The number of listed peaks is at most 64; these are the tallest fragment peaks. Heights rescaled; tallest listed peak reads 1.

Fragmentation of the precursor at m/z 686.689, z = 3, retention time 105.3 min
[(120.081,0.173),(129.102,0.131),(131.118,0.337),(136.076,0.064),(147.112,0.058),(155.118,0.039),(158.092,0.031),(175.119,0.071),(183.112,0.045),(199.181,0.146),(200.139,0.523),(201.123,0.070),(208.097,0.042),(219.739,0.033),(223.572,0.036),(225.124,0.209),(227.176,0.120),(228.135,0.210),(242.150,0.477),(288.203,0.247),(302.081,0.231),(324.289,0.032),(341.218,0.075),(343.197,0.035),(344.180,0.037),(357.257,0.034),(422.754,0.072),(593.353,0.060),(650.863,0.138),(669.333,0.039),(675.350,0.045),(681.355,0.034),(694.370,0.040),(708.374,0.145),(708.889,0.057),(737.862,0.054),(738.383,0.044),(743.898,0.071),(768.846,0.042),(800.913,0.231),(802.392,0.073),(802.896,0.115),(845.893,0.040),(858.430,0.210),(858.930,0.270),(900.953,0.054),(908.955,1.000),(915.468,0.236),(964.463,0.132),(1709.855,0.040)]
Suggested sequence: LQTDNADDLLDSLRAELR 0.99
Modified residues: none
Formula: C85H144N26O33
Calculated mass: 2057.0389 Da
Backbone bonds with an ion: 10 of 17
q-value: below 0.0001
Observed mass: 2057.045 Da
Order not fixed by the main ion series: L1-Q2, L9-D11, S12-E16
Fragment annotation: 175.119 = y1; 288.203 = y2; 422.754 = y7²⁺; 593.353 = y10²⁺; 650.863 = y11²⁺; 708.374 = y12²⁺; 743.898 = y13²⁺; 800.913 = y14²⁺; 858.430 = y15²⁺; 908.955 = y16²⁺; 242.150 = b2; 343.197 = b3; 158.092 = y1-NH3; 964.463 = y17-NH3²⁺; 225.124 = b2-NH3; 183.112 = internal-SL-H2O; 199.181 = internal-LL-CO; 201.123 = internal-SL; 227.176 = internal-LL; 858.930 = y15²⁺ isotope

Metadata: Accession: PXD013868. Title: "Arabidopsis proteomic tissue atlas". In terms of species, the sample is from Arabidopsis thaliana. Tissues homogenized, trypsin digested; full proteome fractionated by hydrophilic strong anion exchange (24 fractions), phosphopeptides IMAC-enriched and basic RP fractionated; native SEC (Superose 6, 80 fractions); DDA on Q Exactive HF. The sample: strain: Columbia-0; genotype: wild type. The proteins underwent trypsin digestion. Instrument: Q Exactive HF, HCD.